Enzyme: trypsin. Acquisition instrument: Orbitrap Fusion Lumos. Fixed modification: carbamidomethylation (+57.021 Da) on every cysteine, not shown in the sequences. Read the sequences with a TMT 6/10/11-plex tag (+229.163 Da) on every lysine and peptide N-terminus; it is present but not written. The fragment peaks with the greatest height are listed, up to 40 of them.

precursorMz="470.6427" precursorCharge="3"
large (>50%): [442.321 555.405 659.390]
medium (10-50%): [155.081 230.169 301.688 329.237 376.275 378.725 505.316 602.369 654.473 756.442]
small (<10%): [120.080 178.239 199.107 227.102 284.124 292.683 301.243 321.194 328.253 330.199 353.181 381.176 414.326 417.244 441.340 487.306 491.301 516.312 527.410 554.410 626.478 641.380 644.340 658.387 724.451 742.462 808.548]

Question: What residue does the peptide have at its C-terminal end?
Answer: Lysine (K)

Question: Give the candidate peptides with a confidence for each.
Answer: VLLVPGPEK
Match confidence: high

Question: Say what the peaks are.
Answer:
555.405 → b3
442.321 → b2
659.390 → y4
301.688 → y3++
654.473 → b4
376.275 → y1
505.316 → y2
602.369 → y3
378.725 → y5++
329.237 → b1
756.442 → y5
230.169 → cleaved tag
155.081 → int(PG)
527.410 → a3
301.243 → a1
487.306 → y2-H2O
330.199 → y4++
626.478 → a4
414.326 → a2
199.107 → int(PE-CO)
227.102 → int(PE)
808.548 → b6
292.683 → y3-H2O++
641.380 → y4-H2O
284.124 → int(GPE)
381.176 → int(PGPE)
321.194 → y4-H2O++

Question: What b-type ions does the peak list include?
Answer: b1, b2, b3, b4 and b6.

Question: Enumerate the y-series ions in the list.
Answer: y1, y2, y3, y4 and y5.

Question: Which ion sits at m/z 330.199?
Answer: You are looking at y4++ at m/z 330.199, which corresponds to the last 4 residues (GPEK), charge 2+.

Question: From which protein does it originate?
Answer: Enoyl reductase (ER) domain-containing protein (VAT1, A0ABI7WPM1), residues 469 to 477.